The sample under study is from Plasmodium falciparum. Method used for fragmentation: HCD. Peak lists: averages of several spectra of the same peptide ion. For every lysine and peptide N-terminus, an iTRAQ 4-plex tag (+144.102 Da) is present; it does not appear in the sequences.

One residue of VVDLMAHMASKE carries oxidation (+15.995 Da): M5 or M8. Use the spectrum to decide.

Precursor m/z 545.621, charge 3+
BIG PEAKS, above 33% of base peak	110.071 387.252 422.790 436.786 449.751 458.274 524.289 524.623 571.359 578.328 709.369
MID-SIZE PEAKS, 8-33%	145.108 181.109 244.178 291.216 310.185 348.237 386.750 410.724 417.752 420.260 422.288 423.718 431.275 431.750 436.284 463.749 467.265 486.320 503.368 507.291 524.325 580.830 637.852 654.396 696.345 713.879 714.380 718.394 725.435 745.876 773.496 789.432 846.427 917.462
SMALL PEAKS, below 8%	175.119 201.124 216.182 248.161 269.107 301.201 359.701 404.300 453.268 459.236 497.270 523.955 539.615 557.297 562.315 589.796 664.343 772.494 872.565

The fragment evidence, y6 2+ at 423.718, y5 at 709.369 and b5 at 718.394, agrees with M5 but not with M8. The residue carrying it is M5: VVDLM[+15.9949]AHMASKE.

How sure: 0.99
Fragment matches: [(110.071, "imm H"), (145.108, "intact tag"), (216.182, "a1"), (244.178, "b1"), (420.260, "y2"), (423.718, "y6 2+"), (431.275, "internal-ASK"), (458.274, "b3"), (459.236, "y7 2+"), (463.749, "b7 2+"), (507.291, "y3"), (524.289, "parent-CH4SO 3+"), (524.623, "parent-CH4SO 3+ M+1"), (539.615, "parent-H2O 3+"), (562.315, "internal-MASK"), (571.359, "b4"), (578.328, "y4"), (654.396, "b5-CH4SO"), (664.343, "y11-CH4SO 2+"), (696.345, "y11 2+"), (709.369, "y5"), (718.394, "b5"), (725.435, "b6-CH4SO"), (789.432, "b6"), (846.427, "y6"), (917.462, "y7")]